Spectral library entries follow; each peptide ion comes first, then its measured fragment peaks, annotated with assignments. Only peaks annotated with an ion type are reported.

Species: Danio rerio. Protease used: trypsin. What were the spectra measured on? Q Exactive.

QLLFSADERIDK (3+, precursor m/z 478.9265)
(101.071 14) (a1)
(102.055 9) (immonium E)
(120.081 100) (immonium F)
(129.102 41) (y1-H2O)
(130.086 29) (y1-NH3)
(147.113 31) (y1)
(214.155 11) (a2)
(224.139 16) (b2-H2O)
(225.123 20) (b2-NH3)
(242.151 7) (b2)
(330.686 15) (y5++)
(337.224 9) (b3-H2O)
(467.235 25) (y8++)
(514.261 10) (int(DERI))
(540.769 11) (y9++)
(660.368 17) (b6)
(775.394 16) (b7)
(846.431 16) (y7)
(933.462 29) (y8)
Match confidence: confident

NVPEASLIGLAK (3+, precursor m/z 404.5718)
(84.045 6) (immonium E-H2O)
(84.081 18) (immonium K-NH3)
(86.097 100) (immonium L/I)
(102.055 3) (immonium E)
(129.102 23) (y1-H2O)
(130.086 12) (y1-NH3)
(143.118 10) (int(IG-CO))
(147.113 23) (y1)
(159.077 3) (int(AS))
(171.113 7) (int(IG))
(185.129 3) (int(LA))
(186.124 46) (a2)
(197.129 4) (int(VP))
(199.108 14) (int(PE-CO))
(200.140 7) (y2-H2O)
(201.124 6) (y2-NH3)
(214.118 7) (b2)
(218.150 25) (y2)
(227.102 19) (int(PE))
(280.129 3) (int(PEA-H2O))
(284.195 3) (int(LIG))
(298.139 18) (int(PEA))
(331.234 5) (y3)
(385.173 6) (int(PEAS))
(388.255 33) (y4)
(501.339 14) (y5)
(598.287 3) (b6)
(614.422 5) (y6)
(701.456 4) (y7)
(772.497 4) (y8)
Match confidence: confident

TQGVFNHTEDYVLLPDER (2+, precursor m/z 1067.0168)
(175.118 40) (y1)
(213.086 9) (b2-NH3)
(230.113 21) (b2)
(287.135 21) (b3)
(304.160 100) (y2)
(326.169 12) (int(LPD))
(358.207 13) (a4)
(386.200 14) (b4)
(499.215 14) (y4-NH3)
(516.241 86) (y4)
(629.324 25) (y5)
(742.403 18) (y6)
(841.479 12) (y7)
(885.421 12) (b8)
(943.944 10) (y16-NH3++)
(952.476 18) (y16++)
(1004.545 19) (y8)
(1058.012 14) (p-H2O++)
(1058.511 28) (p-NH3++)
(1248.608 16) (y10)
(1292.558 13) (b11)
(1349.665 28) (y11)
(1391.610 15) (b12)
(1486.709 33) (y12)
(1504.720 19) (b13)
(1583.712 11) (y13-NH3)
(1600.745 28) (y13)
(1617.777 12) (b14)
(1747.814 12) (y14)
(1748.829 14) (y14 13C)
Match confidence: confident